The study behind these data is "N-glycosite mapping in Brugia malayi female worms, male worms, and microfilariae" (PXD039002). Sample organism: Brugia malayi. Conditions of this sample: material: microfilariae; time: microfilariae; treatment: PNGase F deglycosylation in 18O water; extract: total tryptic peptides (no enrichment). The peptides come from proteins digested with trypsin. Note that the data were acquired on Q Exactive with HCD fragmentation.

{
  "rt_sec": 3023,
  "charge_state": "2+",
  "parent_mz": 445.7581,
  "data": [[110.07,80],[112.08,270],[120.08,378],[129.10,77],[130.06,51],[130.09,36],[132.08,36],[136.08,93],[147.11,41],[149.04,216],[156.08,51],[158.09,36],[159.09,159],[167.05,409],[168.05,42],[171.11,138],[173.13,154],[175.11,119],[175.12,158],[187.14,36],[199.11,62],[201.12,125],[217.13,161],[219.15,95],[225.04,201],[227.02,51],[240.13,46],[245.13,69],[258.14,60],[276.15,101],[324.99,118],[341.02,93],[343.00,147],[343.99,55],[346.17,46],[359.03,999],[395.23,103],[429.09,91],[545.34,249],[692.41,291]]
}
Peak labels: 120.08 is immonium F, 692.41 is y_6, 545.34 is y_5, 175.12 is y_1, 171.11 is a_2, 395.23 is y_7^2, 199.11 is b_2, 258.14 is internal-VGT, 346.17 is b_3, 240.13 is internal-VGT-18, 158.09 is y_1-17
Peptide candidates:
- TPFVGTIR, probability 0.95
Modifications: none | Calculated mass: 889.5022 Da | Precursor error: -0.6 ppm | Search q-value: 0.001 | Precursor neutral mass: 889.502 Da | Residues the ladder does not order: V4-I7